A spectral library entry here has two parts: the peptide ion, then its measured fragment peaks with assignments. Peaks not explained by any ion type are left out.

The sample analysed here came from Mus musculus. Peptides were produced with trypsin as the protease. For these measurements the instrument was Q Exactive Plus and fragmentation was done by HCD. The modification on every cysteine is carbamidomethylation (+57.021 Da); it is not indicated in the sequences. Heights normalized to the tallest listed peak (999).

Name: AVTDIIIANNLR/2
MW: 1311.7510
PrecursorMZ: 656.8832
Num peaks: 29
143.118 506 a2
171.113 472 b2
173.128 76 int. VT-CO
175.119 243 y1
185.128 84 int. IA
189.086 88 int. TD-CO
199.180 84 int. II-CO
201.123 136 int. VT
217.082 224 int. TD
227.175 45 int. II
229.117 46 int. DI
244.164 97 a3
272.160 93 b3
330.165 336 int. TDI
369.176 95 b4-H2O
387.187 358 b4
402.247 48 y3
443.249 70 int. TDII
472.274 142 a5
482.258 124 b5-H2O
500.271 244 b5
516.291 239 y4
587.324 614 y5
613.353 48 b6
700.409 955 y6
813.492 999 y7
926.575 217 y8
1041.607 233 y9
1142.651 202 y10
Confidence: confident, 99%